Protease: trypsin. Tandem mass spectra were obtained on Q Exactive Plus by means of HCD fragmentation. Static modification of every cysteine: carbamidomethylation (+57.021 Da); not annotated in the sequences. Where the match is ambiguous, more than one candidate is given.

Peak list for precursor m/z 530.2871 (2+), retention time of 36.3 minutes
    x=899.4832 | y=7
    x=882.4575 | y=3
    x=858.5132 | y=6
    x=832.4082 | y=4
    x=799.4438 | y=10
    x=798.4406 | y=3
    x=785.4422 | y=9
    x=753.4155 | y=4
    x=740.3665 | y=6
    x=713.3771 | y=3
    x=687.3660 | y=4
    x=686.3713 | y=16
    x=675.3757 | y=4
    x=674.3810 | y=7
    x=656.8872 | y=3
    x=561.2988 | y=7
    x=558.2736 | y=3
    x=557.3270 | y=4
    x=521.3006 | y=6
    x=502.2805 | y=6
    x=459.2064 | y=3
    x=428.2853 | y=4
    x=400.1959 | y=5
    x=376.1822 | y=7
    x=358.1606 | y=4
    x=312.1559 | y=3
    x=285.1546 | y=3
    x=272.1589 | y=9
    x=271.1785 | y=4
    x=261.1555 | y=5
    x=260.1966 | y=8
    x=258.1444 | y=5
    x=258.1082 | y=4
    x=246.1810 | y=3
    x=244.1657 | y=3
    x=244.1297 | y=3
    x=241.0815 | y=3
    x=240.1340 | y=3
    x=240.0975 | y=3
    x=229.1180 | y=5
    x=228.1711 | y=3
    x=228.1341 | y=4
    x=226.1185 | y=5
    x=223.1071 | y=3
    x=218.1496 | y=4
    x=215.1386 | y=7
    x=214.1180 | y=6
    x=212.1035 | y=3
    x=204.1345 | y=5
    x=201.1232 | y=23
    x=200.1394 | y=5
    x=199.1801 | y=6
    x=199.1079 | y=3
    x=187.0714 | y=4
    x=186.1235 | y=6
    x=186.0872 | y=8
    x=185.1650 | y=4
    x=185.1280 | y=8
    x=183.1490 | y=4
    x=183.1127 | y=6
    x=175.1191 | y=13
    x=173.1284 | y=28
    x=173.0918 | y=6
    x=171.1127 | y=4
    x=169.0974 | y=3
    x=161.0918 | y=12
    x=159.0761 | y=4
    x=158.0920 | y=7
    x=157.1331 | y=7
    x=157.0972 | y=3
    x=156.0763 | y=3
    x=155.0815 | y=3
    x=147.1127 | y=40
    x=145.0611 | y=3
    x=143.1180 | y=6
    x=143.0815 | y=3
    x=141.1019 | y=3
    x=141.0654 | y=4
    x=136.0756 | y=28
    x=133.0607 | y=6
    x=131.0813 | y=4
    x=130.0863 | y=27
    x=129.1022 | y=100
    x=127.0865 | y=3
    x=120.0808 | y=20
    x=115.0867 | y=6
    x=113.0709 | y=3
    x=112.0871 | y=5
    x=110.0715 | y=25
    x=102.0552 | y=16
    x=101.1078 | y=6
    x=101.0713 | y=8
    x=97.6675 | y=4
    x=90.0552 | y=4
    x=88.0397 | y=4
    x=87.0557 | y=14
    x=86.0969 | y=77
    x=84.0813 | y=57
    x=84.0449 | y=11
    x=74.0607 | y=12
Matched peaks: y1 = 90.0552, y2 = 161.0918, y8 = 832.4082, b2 = 228.1711, b4 = 428.2853, b5 = 557.3270, b6 = 686.3713, b7 = 785.4422, b8 = 899.4832, y2-H2O = 143.0815, y3-NH3 = 258.1082, b8-NH3 = 882.4575, a1 = 101.1078, imm. T = 74.0607, imm. E-H2O = 84.0449, imm. K-NH3 = 84.0813, imm. N = 87.0557, imm. E = 102.0552
Candidate peptides: {"KVTVEEVNAA": "90%"}
Molecular formula: C45H78N12O17
Theoretical neutral mass: 1058.5608 Da
Precursor error: -1.1 ppm
Explained intensity: 21%
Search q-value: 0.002
Measured neutral mass: 1058.560 Da
Specificity: one end was not made by the enzyme
Residues whose order the peaks leave open: K1-V2, T3-V4